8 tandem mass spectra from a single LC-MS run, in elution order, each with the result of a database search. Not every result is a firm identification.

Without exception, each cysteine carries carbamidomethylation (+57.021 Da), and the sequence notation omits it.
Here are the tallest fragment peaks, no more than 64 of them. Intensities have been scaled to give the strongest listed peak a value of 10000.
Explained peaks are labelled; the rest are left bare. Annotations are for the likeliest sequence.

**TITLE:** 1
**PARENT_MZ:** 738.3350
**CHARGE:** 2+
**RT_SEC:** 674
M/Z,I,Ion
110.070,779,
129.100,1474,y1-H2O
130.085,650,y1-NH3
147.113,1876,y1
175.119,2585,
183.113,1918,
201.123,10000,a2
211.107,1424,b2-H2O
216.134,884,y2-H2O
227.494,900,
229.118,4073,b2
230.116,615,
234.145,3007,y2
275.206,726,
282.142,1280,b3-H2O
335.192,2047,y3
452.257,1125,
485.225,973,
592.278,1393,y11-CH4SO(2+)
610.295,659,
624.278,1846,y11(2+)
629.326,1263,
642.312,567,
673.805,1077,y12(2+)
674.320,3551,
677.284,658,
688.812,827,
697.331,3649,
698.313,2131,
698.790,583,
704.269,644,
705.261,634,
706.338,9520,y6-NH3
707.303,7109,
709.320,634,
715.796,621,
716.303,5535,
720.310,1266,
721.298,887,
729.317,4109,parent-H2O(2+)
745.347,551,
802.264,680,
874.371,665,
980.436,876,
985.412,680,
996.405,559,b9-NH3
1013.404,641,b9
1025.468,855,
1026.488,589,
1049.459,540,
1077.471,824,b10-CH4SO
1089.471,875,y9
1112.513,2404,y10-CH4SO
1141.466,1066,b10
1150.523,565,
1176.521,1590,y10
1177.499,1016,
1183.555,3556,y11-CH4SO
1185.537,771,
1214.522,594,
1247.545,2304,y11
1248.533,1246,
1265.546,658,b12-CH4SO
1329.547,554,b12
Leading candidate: EVASNTEM[+15.9949]IQTSK with a sodium ion in place of a proton (+21.982 Da) (unlocalised)
Estimated probability: 90%
Alternatives: none found
Protein's organism: Bos taurus

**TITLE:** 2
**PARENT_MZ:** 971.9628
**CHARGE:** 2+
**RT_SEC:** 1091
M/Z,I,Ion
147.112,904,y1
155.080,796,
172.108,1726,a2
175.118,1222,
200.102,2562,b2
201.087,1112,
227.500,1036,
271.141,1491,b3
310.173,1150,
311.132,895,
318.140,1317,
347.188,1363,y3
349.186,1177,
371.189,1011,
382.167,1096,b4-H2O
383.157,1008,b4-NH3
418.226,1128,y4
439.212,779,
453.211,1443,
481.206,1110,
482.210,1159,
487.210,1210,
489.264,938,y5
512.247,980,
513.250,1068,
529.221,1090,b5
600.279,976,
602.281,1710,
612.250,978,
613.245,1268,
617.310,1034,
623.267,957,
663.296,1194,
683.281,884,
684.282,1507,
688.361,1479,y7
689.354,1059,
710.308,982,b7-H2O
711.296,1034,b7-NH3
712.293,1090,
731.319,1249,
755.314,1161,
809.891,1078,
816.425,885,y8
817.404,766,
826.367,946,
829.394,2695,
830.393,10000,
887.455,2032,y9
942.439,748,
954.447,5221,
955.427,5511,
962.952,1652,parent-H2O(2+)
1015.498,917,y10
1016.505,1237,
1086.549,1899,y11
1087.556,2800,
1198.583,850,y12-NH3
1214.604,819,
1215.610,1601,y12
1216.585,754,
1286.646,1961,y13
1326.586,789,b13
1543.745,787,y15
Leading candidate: QAAEEQAQ[+0.9840]AQAQAQAAAEK
Estimated probability: 85%
Alternatives: QAAEEQAQAQ[+0.9840]AQAQAAAEK (prob. 10%)
Protein's organism: Bos taurus

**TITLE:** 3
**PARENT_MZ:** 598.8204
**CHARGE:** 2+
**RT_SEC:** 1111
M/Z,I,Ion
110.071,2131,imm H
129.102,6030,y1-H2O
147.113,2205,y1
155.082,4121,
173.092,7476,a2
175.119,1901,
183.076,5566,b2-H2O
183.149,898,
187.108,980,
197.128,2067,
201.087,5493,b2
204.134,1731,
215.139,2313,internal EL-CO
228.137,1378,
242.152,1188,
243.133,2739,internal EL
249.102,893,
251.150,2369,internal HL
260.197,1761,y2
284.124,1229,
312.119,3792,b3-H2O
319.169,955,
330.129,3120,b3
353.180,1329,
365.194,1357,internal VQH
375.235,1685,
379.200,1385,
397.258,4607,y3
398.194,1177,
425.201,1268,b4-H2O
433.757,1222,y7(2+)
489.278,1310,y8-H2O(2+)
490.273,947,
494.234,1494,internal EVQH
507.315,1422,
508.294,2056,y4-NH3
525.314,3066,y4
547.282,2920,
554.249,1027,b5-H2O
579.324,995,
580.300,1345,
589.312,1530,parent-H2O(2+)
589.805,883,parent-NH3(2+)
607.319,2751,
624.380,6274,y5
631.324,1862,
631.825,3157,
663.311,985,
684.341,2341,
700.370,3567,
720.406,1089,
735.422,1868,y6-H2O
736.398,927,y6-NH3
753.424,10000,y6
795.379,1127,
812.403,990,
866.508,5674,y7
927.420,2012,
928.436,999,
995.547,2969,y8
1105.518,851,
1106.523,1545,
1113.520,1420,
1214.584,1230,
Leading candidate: EAELEVQHLK as its M+1 isotope
Estimated probability: 99%
Alternatives: none found
Protein's organism: Bos taurus

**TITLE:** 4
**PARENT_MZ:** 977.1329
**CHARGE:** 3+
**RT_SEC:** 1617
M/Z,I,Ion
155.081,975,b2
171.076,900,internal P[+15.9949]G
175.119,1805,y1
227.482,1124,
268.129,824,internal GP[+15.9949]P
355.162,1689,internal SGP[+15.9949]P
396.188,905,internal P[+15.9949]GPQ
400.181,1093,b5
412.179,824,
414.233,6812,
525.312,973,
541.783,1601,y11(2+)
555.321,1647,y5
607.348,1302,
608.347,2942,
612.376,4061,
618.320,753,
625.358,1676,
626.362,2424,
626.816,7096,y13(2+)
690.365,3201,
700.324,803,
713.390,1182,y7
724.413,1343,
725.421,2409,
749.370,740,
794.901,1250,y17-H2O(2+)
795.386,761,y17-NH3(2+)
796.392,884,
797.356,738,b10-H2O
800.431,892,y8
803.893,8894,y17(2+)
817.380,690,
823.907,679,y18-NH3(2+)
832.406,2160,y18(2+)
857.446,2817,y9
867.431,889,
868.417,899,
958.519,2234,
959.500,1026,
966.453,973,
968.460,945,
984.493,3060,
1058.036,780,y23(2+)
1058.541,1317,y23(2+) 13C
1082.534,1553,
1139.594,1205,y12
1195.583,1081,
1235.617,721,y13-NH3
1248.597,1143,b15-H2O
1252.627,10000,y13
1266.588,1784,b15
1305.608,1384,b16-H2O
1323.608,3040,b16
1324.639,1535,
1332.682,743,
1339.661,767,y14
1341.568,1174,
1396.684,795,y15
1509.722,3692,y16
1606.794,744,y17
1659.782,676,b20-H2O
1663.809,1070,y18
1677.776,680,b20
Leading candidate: GPTGSP[+15.9949]GTSGP[+15.9949]PGLAGPP[+15.9949]GSP[+15.9949]GPQGSTGPP[+15.9949]GIR
Estimated probability: 35%
Alternatives: GPTGSP[+15.9949]GTSGPP[+15.9949]GLAGPP[+15.9949]GSP[+15.9949]GPQGSTGP[+15.9949]PGIR (prob. 35%)

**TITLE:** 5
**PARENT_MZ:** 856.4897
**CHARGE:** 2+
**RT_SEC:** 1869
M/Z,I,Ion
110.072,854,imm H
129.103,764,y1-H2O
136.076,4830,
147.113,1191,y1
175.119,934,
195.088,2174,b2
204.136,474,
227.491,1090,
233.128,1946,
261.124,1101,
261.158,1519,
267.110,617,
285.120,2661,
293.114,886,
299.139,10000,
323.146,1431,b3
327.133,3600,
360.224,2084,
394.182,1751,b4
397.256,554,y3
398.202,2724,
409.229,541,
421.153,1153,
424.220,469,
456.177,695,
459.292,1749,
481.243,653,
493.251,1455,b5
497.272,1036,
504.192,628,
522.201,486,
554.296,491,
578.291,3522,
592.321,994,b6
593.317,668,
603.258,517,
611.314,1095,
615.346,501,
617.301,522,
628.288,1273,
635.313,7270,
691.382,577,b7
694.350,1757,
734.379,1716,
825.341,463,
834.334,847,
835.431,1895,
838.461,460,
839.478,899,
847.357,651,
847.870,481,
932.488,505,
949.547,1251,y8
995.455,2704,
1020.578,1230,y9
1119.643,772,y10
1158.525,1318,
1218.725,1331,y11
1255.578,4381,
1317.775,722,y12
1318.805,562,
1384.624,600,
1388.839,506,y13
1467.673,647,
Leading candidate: GHQAVVVAPEVNLHIK as its M+1 isotope
Estimated probability: 99%
Alternatives: none found
Protein's organism: Bos taurus

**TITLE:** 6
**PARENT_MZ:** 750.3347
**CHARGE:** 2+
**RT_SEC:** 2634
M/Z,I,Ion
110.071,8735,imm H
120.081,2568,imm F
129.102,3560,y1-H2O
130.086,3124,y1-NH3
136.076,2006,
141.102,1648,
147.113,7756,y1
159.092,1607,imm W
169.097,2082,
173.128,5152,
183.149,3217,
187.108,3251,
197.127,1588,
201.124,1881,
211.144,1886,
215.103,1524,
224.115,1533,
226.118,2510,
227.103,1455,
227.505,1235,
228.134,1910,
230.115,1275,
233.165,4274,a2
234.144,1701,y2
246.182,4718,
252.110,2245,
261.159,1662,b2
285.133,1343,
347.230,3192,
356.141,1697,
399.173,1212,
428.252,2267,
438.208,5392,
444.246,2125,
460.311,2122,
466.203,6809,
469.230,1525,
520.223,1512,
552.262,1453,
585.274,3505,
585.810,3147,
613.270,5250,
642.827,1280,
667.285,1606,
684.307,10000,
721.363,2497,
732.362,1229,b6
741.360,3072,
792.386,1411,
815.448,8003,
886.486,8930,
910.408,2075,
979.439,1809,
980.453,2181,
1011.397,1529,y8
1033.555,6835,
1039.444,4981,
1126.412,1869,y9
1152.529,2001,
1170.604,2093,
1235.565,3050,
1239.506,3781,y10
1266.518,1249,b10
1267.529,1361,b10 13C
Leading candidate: FILDGWHEMDSK with a sodium ion in place of a proton (+21.982 Da) (unlocalised)
Estimated probability: 90%
Alternatives: none found

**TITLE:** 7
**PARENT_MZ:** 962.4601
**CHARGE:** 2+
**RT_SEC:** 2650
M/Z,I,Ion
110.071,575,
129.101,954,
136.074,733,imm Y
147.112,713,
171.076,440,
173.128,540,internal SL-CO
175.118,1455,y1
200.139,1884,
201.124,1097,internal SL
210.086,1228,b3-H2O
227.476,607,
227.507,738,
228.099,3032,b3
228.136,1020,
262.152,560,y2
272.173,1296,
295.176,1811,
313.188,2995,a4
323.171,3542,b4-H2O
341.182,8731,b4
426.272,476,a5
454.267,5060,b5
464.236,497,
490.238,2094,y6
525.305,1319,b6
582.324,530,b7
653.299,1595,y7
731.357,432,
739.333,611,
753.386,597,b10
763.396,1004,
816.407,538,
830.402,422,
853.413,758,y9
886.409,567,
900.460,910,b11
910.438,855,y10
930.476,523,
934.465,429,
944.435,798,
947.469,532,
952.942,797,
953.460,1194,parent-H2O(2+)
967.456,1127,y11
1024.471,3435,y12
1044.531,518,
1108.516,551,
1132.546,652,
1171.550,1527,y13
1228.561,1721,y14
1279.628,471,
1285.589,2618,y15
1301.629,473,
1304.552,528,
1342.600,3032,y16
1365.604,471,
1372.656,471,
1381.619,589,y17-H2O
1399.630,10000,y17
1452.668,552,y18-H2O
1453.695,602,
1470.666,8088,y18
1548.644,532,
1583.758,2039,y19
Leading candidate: [+26.0157]-GGSLLAGGGGFGGGSLYGGGGSR
Estimated probability: 90%
Alternatives: none found
Protein's organism: Bos taurus

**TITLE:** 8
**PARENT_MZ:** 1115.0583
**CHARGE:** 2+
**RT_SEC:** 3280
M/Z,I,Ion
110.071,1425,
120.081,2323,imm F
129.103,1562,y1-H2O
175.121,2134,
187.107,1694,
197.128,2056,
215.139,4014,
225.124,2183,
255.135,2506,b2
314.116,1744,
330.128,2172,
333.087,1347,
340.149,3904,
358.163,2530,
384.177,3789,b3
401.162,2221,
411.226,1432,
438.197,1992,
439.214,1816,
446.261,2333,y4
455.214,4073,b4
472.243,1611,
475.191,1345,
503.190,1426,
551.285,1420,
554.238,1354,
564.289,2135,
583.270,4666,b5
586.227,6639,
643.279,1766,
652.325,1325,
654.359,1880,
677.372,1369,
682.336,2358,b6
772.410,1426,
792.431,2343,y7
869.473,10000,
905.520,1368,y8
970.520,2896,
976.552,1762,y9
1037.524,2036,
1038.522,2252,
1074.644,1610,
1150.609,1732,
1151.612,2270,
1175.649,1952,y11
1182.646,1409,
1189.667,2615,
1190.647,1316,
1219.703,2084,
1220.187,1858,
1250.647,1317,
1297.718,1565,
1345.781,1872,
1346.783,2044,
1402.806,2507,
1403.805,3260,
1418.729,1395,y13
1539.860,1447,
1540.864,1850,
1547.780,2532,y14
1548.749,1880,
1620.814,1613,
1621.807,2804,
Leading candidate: [+26.0157]-IDEAQVEQDAQALFQAGELK
Estimated probability: 90%
Alternatives: none found
Protein's organism: Bos taurus

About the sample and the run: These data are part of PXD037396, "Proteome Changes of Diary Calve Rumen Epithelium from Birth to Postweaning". The sample comes from Bos taurus. Peptides were produced with trypsin as the protease. Data were collected with HCD fragmentation on Q Exactive HF.